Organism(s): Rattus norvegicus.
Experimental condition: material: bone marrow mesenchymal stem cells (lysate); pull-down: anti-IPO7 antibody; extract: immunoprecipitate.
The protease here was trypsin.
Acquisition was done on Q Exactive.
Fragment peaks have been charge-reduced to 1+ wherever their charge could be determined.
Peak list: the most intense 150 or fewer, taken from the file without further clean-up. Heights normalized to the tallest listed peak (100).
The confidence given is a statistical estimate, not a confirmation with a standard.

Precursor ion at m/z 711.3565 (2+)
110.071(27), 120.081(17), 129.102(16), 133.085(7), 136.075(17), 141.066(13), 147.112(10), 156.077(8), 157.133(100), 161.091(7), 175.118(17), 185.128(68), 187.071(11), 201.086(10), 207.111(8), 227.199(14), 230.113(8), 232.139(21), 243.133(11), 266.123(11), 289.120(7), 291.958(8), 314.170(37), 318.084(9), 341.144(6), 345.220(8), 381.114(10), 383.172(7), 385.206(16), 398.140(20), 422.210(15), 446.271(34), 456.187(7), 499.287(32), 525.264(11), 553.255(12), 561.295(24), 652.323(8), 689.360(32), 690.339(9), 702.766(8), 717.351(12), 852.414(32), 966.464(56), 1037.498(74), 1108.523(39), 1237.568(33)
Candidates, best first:
1. ALEAANYQDTIGR [firm, 99%]
Calculated monoisotopic mass: 1420.6947 Da
Bond coverage: 11 of 12
Source protein: Vimentin (Vim, P31000)
Position in protein: 352-364
Observed mass: 1420.698 Da
Termini: one end was not made by the enzyme
Fragment matches: 157.13 = a2, 1037.50 = y9, 185.13 = b2, 966.46 = y8, 1108.52 = y10, 314.17 = b3, 446.27 = y4, 1237.57 = y11, 689.36 = y6, 852.41 = y7, 561.30 = y5, 232.14 = y2, 136.08 = Imm-Y, 175.12 = y1, 385.21 = b4, 553.26 = b6-NH3, 243.13 = int. LE, 201.09 = int. EA, 345.22 = y3